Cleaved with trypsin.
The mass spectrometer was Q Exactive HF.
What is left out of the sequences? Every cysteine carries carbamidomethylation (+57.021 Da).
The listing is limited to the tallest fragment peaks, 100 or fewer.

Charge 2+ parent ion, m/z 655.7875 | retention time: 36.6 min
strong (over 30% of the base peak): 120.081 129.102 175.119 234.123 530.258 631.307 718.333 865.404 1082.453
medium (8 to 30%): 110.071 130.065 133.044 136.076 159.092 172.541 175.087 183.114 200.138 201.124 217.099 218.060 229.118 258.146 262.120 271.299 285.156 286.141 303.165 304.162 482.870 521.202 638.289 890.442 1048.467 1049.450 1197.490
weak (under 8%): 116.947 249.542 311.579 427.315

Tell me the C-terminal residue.
Arginine, R.

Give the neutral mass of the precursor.
1309.560 Da, from (m/z − 1.00728) × 2.

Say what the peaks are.
175.119: y1 +R, 304.162: y2 +E, 530.258: y4 +PE, 631.307: y5 +T, 718.333: y6 +S, 865.404: y7 +F, 1082.453: y9 +GC, 1197.490: y10 +D, 229.118: b2 +LD, 286.141: b3 +G, 201.124: a2, 258.146: a3, 218.060: int GC, 120.081: immonium F, 133.044: immonium C(cam)

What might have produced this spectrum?
LDGCFSTPEER (prob. 0.99)

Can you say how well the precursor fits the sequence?
The expected m/z is 655.7877, making the error -0.3 ppm.

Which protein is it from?
Alpha-N-acetylgalactosaminidase (NAGA, P17050), residues 155 to 165.

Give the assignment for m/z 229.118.
m/z 229.118 is due to b2, that is, the first 2 residues (LD), charge 1+.

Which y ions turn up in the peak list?
y1, y2, y4, y5, y6, y7, y9 and y10.